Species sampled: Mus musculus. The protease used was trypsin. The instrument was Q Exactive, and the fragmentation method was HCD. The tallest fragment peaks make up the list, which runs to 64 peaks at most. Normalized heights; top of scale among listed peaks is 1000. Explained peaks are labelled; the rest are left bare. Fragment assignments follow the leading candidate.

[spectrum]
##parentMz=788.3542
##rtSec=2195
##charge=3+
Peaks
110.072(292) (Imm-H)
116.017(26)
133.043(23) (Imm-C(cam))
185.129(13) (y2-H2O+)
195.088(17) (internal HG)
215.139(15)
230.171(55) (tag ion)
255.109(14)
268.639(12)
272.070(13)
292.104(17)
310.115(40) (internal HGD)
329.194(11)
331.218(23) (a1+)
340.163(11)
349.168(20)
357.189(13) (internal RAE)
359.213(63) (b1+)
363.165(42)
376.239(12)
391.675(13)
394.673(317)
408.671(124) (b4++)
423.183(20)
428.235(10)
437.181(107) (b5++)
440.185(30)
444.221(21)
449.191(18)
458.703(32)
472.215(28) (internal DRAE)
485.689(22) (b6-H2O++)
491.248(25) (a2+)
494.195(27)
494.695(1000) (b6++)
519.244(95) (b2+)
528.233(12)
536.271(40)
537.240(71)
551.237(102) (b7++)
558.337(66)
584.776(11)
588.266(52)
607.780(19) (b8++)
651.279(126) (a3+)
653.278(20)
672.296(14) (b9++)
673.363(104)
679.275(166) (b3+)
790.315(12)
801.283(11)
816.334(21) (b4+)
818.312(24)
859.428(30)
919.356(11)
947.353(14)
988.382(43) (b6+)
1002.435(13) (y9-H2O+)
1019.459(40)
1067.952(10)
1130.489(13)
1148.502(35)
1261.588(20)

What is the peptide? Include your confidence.
1) [+229.1629]-EC[+57.0215]C[+57.0215]HGDLLEC[+57.0215]ADDRAELA [high, 90%]